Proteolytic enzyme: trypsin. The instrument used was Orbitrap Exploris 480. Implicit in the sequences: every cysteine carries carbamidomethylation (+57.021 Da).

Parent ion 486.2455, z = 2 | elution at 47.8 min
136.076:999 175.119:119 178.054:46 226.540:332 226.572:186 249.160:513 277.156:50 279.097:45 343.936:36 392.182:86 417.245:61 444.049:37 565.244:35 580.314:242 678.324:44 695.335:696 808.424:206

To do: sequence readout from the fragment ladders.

The precursor at m/z 486.2455 with charge 2+ has a neutral mass of 970.476 Da.

The y ions, taken from the C-terminus, build up from water plus a proton (19.018):
y1 175.119: +156.101 = R
y3 417.245: +242.126 = a gap (could be E + L/I, or K + N, in either order)
y4 580.314: +163.069 = Y
y5 695.335: +115.021 = D
y6 808.424: +113.089 = L/I
Gap from the last y ion to MH+: 163.06 = Y

b series read N-terminus first; origin at a proton (1.007):
b2 277.156: +276.149 = a gap (could be L/I + Y, in either order)
b3 392.182: +115.026 = D

Reading, N- to C-terminus: YLDY(242.126 Da)R (unresolved stretches are given as masses). L is written for L/I.

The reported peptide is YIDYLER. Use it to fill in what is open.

LE weighs 242.127, for the gap of 242.126.
The whole peptide comes to 970.476 Da, against 970.476 measured.

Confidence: 99%
Labelled peaks: 136.076 is Y immonium | 175.119 is y1 | 249.160 is a2 | 277.156 is b2 | 279.097 is int(DY) | 392.182 is b3 | 417.245 is y3 | 580.314 is y4 | 695.335 is y5 | 808.424 is y6